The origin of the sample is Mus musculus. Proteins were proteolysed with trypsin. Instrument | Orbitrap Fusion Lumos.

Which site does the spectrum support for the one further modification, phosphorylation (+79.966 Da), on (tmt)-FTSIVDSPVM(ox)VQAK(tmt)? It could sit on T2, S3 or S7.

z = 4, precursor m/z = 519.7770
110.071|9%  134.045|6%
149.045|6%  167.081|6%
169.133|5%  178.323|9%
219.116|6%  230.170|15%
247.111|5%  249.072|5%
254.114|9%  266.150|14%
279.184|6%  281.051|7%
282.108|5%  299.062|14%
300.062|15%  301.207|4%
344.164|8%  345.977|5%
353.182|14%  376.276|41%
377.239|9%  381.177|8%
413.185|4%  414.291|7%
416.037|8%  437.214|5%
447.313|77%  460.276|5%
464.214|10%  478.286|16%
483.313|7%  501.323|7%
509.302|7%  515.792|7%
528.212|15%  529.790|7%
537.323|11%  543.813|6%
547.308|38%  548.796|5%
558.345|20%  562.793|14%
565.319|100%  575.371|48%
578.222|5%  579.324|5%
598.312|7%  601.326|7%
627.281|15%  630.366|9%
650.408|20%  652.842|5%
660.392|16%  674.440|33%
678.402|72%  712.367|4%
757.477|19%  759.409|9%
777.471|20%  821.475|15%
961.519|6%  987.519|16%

A modification at S7 accounts for b3 at 565.319, b4 at 678.402 and b5 at 777.471, whereas one at S3 does not. A modification at S7 accounts for b3 at 565.319, b4 at 678.402 and b5 at 777.471, whereas one at T2 does not. Site = S7; peptide = (tmt)-FTSIVDS(ph)PVM(ox)VQAK(tmt).

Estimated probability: 0.99
Interpreted peaks: 219.116 internal VM(ox)-CO, 230.170 cleaved tag, 247.111 internal VM(ox), 344.164 internal PVM(ox), 376.276 y1, 377.239 b1, 447.313 y2, 460.276 b2-H2O, 478.286 b2, 509.302 y7(2+), 537.323 a3, 543.813 y8-H3PO4(2+), 547.308 b3-H2O, 558.345 y3-NH3, 565.319 b3, 575.371 y3, 601.326 y9-H3PO4(2+), 650.408 a4, 660.392 b4-H2O, 674.440 y4, 678.402 b4, 757.477 y5-CH4SO, 777.471 b5, 821.475 y5, 961.519 b7-H3PO4